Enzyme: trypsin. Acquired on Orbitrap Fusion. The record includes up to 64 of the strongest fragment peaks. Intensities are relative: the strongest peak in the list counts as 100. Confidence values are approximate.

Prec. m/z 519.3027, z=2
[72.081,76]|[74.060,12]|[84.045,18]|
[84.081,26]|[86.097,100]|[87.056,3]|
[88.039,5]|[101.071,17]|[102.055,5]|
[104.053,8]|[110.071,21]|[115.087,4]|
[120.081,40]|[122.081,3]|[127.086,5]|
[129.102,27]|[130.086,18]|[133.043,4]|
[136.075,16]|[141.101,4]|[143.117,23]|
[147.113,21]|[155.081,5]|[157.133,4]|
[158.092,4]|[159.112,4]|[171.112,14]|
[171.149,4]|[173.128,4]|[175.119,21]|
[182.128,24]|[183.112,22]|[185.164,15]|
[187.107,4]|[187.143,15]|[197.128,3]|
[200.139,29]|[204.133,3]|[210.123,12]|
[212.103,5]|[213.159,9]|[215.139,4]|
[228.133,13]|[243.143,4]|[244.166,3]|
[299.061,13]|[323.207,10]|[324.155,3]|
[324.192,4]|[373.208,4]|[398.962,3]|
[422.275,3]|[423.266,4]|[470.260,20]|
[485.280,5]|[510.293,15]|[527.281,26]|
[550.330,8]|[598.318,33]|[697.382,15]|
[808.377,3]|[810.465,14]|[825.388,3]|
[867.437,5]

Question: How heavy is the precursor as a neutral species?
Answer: That works out to 1036.591 Da: (m/z − 1.00728) × 2.

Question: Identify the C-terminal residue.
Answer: Lysine, i.e. K.

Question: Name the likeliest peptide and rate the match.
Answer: QVLVAGPPEK
P(correct): 99%

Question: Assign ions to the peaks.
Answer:
y1: 147.113
y3: 373.208
y4: 470.260
y5: 527.281
y6: 598.318
y7: 697.382
y8: 810.465
b2: 228.133
y1-H2O: 129.102
y1-NH3: 130.086
b2-H2O: 210.123
b3-H2O: 323.207
b3-NH3: 324.192
b4-H2O: 422.275
b6-H2O: 550.330
a1: 101.071
a2: 200.139
parent-H2O²⁺: 510.293
internal GP-CO: 127.086
internal VA-CO: 143.117
internal GP: 155.081
internal VA: 171.112
internal VL-CO: 185.164
internal VL: 213.159
internal PPE: 324.155
Imm-V: 72.081
Imm-E-H2O: 84.045
Imm-K-NH3: 84.081
Imm-L/I: 86.097
Imm-E: 102.055

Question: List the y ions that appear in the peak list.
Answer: y1, y3, y4, y5, y6, y7 and y8.

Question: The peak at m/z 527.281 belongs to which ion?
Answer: The peak at m/z 527.281 is y5: the last 5 residues (GPPEK), charge 1+.

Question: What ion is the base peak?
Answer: At m/z 86.097: Imm-L/I, corresponding to the immonium ion of leucine or isoleucine.